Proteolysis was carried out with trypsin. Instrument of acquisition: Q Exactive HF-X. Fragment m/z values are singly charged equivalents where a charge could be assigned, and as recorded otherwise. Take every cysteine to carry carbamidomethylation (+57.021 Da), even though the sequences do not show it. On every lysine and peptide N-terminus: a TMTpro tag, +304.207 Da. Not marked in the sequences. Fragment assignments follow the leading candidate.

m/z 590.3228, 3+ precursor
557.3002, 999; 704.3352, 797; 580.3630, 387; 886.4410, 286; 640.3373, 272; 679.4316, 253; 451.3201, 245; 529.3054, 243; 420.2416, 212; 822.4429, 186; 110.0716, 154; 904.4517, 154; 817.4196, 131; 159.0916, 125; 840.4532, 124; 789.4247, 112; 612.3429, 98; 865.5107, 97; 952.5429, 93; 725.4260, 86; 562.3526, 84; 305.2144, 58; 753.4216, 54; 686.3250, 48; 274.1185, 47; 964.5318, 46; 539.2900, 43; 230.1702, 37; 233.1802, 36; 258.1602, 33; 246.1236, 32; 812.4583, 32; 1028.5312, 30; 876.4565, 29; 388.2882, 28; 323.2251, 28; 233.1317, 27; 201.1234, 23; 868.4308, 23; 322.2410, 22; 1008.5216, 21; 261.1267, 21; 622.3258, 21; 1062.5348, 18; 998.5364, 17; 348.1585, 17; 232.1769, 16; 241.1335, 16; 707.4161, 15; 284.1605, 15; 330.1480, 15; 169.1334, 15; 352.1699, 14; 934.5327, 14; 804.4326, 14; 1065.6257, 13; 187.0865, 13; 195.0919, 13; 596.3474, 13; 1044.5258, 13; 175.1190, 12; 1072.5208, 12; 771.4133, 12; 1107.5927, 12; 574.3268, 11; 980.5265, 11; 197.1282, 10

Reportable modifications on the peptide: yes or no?
Yes. The peptide carries the following: oxidation on M3.

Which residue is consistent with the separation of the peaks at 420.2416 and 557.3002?
The residue mass of histidine (H) is 137.0589, which matches the gap of 137.0586.

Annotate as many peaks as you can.
110.0716: Imm-H
159.0916: Imm-W
201.1234: int. IS
233.1317: int. M[Oxidation]I-CO
246.1236: int. SW-CO
261.1267: int. M[Oxidation]I
274.1185: int. SW
305.2144: intact tag
330.1480: int. M[Oxidation]IS-H2O
348.1585: int. M[Oxidation]IS
420.2416: b1
451.3201: y1
529.3054: a2
539.2900: b2-H2O
557.3002: b2
562.3526: y2-H2O
580.3630: y2
640.3373: b3-CH4SO
679.4316: y3
686.3250: b3-H2O
704.3352: b3
753.4216: b4-CH4SO
789.4247: a4
817.4196: b4
840.4532: b5-CH4SO
865.5107: y4
876.4565: a5
886.4410: b5-H2O
904.4517: b5
934.5327: y5-H2O
952.5429: y5
1065.6257: y6
1072.5208: b6-H2O

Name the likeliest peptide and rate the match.
DHM[Oxidation]ISWVEK, almost certain

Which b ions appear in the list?
b1, b2, b3, b4 and b5.

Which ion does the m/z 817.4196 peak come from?
m/z 817.4196 is due to b4, that is, the first 4 residues (DHMI), charge 1+.

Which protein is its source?
ATP synthase subunit b (ATP5PB, A0A9F2KV11), residues 215 to 223.